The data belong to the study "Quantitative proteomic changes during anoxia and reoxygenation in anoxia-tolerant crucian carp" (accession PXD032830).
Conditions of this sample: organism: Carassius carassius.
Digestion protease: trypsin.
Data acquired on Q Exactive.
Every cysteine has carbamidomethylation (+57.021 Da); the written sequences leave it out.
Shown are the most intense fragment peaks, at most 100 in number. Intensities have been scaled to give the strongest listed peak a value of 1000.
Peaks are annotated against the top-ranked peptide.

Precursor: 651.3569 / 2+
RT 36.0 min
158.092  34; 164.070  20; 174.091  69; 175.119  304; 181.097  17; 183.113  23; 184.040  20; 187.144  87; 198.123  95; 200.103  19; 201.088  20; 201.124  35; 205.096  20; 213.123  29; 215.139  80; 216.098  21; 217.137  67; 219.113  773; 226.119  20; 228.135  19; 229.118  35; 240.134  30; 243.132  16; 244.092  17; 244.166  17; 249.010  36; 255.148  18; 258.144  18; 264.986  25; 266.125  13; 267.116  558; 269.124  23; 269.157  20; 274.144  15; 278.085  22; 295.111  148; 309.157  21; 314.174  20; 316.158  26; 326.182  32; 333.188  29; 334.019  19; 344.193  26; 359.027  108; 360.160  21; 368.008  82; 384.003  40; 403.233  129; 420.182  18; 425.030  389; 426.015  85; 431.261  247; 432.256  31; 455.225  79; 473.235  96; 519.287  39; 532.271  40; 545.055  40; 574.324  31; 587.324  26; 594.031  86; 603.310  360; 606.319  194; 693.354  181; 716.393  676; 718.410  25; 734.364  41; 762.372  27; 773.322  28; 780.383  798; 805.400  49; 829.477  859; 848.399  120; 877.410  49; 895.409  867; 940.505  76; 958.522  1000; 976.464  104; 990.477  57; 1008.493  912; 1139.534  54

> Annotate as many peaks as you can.
175.12 y1 +R, 403.23 y3 +VE, 532.27 y4 +E, 603.31 y5 +A, 716.39 y6 +L, 829.48 y7 +I, 958.52 y8 +E, 587.32 y10^2 +SK, 216.10 b3 +GAS, 344.19 b4 +K, 473.24 b5 +E, 158.09 y1-NH3, 940.51 y8-H2O, 326.18 b4-H2O, 455.23 b5-H2O, 314.17 int(LAE)

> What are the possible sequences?
GASKEILAEVER
How sure: 99%